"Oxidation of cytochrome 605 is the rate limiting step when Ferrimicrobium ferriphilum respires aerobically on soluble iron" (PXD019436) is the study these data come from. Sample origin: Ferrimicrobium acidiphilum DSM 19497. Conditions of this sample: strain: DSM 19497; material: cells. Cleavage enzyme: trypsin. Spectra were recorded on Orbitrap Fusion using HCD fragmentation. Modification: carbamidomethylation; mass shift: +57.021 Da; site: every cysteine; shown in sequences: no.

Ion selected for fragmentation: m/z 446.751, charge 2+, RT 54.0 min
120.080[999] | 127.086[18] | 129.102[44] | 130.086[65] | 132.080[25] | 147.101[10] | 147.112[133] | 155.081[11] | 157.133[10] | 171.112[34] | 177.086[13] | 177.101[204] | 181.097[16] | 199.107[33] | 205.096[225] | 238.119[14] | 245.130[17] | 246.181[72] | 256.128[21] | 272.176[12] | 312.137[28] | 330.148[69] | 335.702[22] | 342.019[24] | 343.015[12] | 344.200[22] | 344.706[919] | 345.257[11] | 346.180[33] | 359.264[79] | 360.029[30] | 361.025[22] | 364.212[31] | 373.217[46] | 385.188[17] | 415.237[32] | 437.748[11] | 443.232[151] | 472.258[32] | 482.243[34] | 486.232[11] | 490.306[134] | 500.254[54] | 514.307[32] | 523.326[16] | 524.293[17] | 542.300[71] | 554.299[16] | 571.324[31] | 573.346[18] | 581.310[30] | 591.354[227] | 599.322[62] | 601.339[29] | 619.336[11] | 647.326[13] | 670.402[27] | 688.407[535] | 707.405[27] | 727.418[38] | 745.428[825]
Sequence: FGPTMLVK
P(correct): 0.99
Modifications: none
Chemical formula: C42H69N9O10S
Protein: Putative transcriptional regulator YvhJ (yvhJ, A0A0D8FXJ1)
Residues: 160-167
Species: Ferrimicrobium acidiphilum
Neutral mass: 891.487 Da
Fragment matches: 120.08 -> immonium F | 127.09 -> int(GP-CO) | 129.10 -> y1-H2O | 130.09 -> y1-NH3 | 147.11 -> y1 | 155.08 -> int(GP) | 171.11 -> int(PT-CO) | 177.10 -> a2 | 181.10 -> int(PT-H2O) | 199.11 -> int(PT) | 205.10 -> b2 | 238.12 -> int(GPT-H2O) | 245.13 -> int(ML) | 246.18 -> y2 | 256.13 -> int(GPT) | 312.14 -> int(PTM-H2O) | 330.15 -> int(PTM) | 335.70 -> y6-H2O²⁺ | 344.20 -> int(MLV) | 344.71 -> y6²⁺ | 346.18 -> int(TML) | 359.26 -> y3 | 364.21 -> y7-H2O²⁺ | 373.22 -> y7²⁺ | 385.19 -> b4-H2O | 437.75 -> prec-H2O²⁺ | 443.23 -> int(PTML) | 490.31 -> y4 | 542.30 -> int(PTMLV) | 573.35 -> y5-H2O | 591.35 -> y5 | 647.33 -> b6 | 670.40 -> y6-H2O | 688.41 -> y6 | 727.42 -> y7-H2O | 745.43 -> y7